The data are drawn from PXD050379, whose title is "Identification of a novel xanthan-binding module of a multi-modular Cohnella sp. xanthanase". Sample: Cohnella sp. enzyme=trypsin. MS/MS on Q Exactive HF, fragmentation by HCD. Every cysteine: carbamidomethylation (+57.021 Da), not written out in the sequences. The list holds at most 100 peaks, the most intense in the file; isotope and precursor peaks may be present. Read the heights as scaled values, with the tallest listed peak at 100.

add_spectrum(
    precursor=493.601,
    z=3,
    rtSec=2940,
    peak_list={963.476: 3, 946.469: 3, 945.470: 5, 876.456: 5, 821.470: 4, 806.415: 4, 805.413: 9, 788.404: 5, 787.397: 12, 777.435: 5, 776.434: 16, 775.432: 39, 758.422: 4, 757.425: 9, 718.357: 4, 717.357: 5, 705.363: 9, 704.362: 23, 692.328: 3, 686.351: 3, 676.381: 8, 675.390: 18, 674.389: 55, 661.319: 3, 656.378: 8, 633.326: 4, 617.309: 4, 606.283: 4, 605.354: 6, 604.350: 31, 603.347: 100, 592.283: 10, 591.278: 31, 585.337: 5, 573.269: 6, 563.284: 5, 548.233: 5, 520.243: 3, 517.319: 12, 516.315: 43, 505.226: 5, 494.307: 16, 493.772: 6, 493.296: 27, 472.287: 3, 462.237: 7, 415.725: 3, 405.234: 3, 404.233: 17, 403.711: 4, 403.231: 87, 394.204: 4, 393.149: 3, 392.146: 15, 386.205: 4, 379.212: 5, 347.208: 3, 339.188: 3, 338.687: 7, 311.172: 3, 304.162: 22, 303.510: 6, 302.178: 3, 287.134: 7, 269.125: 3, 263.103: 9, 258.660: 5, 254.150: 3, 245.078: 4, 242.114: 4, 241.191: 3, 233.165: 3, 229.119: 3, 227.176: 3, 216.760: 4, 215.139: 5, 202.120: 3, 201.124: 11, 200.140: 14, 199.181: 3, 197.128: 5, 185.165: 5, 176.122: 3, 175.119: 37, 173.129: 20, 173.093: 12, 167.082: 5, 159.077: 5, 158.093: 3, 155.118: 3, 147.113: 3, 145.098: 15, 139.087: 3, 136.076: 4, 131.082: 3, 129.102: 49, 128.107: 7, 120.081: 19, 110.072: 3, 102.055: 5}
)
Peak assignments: 147.11 y1 +K, 145.10 y3(2+) +AA, 516.32 y6 +GAV, 258.66 y6(2+), 603.35 y7 +S, 302.18 y7(2+), 674.39 y8 +A, 775.43 y9 +T, 591.28 b5, 704.36 b6 +L, 805.41 b7 +T, 876.46 b8 +A, 963.48 b9 +S, 129.10 y1-18, 200.14 y2-18, 201.12 y2-17, 585.34 y7-18, 656.38 y8-18, 757.43 y9-18, 379.21 y9-18(2+), 573.27 b5-18, 686.35 b6-18, 787.40 b7-18, 945.47 b9-18, 563.28 a5, 131.08 internal-AS-28, 159.08 internal-AS, 173.09 internal-TA, 197.13 internal-LT-18, 199.18 internal-LL-28, 215.14 internal-LT, 227.18 internal-LL, 287.13 internal-ASGA, 136.08 imm. Y, 517.32 y6+i, 592.28 b5+i, 604.35 y7+i, 605.35 y7+2i, 675.39 y8+i, 705.36 b6+i, 758.42 y9-18+i, 776.43 y9+i, 777.44 y9+2i, 788.40 b7-18+i, 806.42 b7+i, 946.47 b9-18+i
Assignment: YADQLLTASGAVAAK (prob. 55%); YADQLLATSGAVAAK (prob. 15%); another sequence or form (prob. 30%)
The order of two neighbouring residues is in doubt.